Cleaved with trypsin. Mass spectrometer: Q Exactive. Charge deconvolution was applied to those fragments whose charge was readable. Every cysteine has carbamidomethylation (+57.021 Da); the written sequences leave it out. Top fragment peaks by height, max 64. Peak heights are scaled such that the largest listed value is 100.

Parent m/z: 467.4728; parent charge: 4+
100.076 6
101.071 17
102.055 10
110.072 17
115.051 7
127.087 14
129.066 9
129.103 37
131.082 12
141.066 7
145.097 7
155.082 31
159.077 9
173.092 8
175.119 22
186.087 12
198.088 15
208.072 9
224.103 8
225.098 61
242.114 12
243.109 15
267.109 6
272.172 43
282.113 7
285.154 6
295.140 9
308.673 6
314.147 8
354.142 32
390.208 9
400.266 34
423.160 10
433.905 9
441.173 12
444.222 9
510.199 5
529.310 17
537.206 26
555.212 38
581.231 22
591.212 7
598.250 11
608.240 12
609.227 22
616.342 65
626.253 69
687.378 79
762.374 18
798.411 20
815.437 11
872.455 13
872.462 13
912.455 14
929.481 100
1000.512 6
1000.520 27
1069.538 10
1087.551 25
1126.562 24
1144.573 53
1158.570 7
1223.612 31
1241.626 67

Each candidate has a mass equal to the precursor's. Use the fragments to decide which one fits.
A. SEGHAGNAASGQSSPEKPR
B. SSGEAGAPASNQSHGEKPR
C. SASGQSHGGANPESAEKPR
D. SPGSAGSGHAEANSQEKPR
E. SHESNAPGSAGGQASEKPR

E, which is SHESNAPGSAGGQASEKPR.

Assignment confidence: firm
Ion assignments: imm Q at 101.071, imm E at 102.055, imm H at 110.072, int(GG) at 115.051, int(PG-CO) at 127.087, int(AG) at 129.066, int(SA-CO) at 131.082, int(SA-H2O) at 141.066, int(PG) at 155.082, int(SA) at 159.077, y1 at 175.119, int(NA) at 186.087, int(PGS-H2O) at 224.103, b2 at 225.098, int(PGS) at 242.114, int(GGQ) at 243.109, int(HE) at 267.109, y2 at 272.172, y5++ at 308.673, int(AGGQ) at 314.147, b3 at 354.142, y3 at 400.266, b4-H2O at 423.160, b4 at 441.173, y4 at 529.310, b5-H2O at 537.206, b5 at 555.212, b6-H2O at 608.240, b6-NH3 at 609.227, y5 at 616.342, b6 at 626.253, y6 at 687.378, y7-NH3 at 798.411, y7 at 815.437, y8 at 872.462, y9-NH3 at 912.455, y9 at 929.481, y10 at 1000.520, y11-H2O at 1069.538, y11 at 1087.551, y12-H2O at 1126.562, y12 at 1144.573, y13-H2O at 1223.612, y13 at 1241.626